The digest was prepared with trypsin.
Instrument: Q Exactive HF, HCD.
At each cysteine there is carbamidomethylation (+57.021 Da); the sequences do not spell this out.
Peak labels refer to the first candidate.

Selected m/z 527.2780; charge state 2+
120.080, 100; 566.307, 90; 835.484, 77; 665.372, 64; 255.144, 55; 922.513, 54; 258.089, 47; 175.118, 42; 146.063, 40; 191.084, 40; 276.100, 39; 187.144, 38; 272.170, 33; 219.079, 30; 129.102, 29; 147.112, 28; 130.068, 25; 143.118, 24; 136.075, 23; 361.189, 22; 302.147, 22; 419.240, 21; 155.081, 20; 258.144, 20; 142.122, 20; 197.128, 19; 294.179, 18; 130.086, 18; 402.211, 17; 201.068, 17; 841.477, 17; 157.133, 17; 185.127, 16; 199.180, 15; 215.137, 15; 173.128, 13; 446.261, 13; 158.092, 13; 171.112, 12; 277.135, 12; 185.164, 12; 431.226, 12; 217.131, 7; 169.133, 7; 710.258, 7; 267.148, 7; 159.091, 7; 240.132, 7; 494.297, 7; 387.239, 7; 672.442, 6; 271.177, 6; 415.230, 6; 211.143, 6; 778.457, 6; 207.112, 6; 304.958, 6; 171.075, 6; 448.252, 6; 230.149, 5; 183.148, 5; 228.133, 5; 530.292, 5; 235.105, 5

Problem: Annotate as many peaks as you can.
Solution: y1 +R (175.118); y2 +P (272.170); y3 +F (419.240); y4 +F (566.307); y5 +V (665.372); y6 +L (778.457); y7 +G (835.484); y8 +S (922.513); b2 +MS (219.079); b3 +G (276.100); y1-NH3 (158.092); y2-NH3 (255.144); y3-NH3 (402.211); b2-H2O (201.068); b3-H2O (258.089); a2 (191.084); internal-GL-CO (143.118); internal-GL (171.112); internal-SGL-H2O (240.132); internal-SGL (258.144); immonium F (120.080)

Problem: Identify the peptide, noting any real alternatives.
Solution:
* MSGLVFFPR, 99%